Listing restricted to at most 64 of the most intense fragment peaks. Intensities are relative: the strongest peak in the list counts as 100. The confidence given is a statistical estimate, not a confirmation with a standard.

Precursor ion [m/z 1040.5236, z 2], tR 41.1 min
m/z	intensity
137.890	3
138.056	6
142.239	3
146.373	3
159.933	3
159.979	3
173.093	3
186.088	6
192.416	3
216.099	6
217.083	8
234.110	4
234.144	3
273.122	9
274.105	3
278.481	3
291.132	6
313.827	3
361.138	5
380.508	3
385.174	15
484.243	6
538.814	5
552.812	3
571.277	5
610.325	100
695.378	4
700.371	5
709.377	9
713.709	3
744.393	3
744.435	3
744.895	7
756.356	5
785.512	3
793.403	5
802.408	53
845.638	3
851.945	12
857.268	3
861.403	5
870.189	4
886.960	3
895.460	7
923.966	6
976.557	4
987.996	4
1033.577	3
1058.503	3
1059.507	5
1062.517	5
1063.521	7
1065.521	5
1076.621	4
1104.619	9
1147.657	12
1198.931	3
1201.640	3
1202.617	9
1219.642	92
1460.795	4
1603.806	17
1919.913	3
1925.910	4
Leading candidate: (+304.21)-RAQTGSAGADPTADVSGQS, probability 99%
Modifications: a TMTpro tag on the N-terminus; Elemental formula: C77[13C]7H139N25[15N]2O34; Matched intensity: 78%; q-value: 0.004; Neutral mass: 2079.033 Da; Residues the ladder does not order: R1-A7, P11-T12
What each peak is: {"173.093": "TA internal", "186.088": "GQ internal", "216.099": "y2-H2O", "217.083": "y2-NH3", "234.110": "y2", "273.122": "y3-H2O", "274.105": "y3-NH3", "291.132": "y3", "361.138": "y4-NH3", "385.174": "ADPT internal", "484.243": "PTADV internal", "552.812": "b9++", "571.277": "PTADVS internal", "610.325": "b10++", "700.371": "b12-H2O++", "709.377": "b12++", "744.435": "b4-NH3", "744.895": "b13++", "793.403": "b14-H2O++", "802.408": "b14++", "851.945": "b15++", "861.403": "y9", "895.460": "b16++", "923.966": "b17++", "976.557": "b7", "987.996": "b18++", "1033.577": "b8", "1076.621": "a9", "1104.619": "b9", "1201.640": "b10-H2O", "1202.617": "b10-NH3", "1219.642": "b10", "1603.806": "b14"}

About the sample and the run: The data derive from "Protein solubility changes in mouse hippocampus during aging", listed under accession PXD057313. Source organism: Mus musculus. The study examines how protein solubility changes in the mouse hippocampus during aging, profiling soluble and insoluble protein fractions. Samples from different ages and fractions were labelled with 18-plex TMT, pooled, and fractionated by basic pH reverse phase chromatography, so each run holds all conditions. The protease used was trypsin. The measurements used Orbitrap Exploris 480 as the mass spectrometer and HCD for fragmentation.